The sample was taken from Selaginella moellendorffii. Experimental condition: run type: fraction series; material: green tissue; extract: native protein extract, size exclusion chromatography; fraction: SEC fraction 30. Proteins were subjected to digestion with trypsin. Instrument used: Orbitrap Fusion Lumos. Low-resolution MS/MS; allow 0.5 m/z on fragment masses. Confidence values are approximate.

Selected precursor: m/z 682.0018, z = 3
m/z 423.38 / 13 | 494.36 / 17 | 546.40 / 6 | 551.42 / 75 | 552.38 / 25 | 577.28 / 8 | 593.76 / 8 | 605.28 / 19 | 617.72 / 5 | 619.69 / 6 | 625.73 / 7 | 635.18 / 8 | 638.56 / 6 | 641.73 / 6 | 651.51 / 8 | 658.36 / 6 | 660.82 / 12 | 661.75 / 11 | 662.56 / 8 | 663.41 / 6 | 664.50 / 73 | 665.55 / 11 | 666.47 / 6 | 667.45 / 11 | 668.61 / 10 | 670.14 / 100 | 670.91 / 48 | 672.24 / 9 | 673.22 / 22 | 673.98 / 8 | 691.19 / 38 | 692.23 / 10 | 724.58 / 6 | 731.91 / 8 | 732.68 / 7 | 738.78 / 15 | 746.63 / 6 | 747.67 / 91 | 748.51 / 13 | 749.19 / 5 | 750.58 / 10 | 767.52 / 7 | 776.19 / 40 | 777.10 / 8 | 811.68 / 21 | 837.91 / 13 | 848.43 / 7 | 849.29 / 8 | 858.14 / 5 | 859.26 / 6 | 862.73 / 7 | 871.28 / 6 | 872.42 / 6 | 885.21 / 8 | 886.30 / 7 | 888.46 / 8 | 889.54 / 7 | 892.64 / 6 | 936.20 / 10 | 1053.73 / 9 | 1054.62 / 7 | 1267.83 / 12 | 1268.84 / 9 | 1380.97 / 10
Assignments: y3 = 423.38, y4 = 494.36, y5 = 551.42, y6 = 664.50, y8 = 892.64, y13^2 = 750.58, y15^2 = 858.14, b12^2 = 691.19, b13^2 = 747.67, b14^2 = 776.19, b15^2 = 811.68, b16^2 = 885.21, y5 iso1 = 552.38, y6 iso1 = 665.55
Match: ETVSQTDYEVDLIGAFTR (99%)
Elemental formula: C89H138N22O33 | Bonds covered: 8 of 17 | Measured neutral mass: 2042.984 Da | Residues whose order the peaks leave open: E1-V3, S4-Q5, T6-V10, D11-L12, T17-R18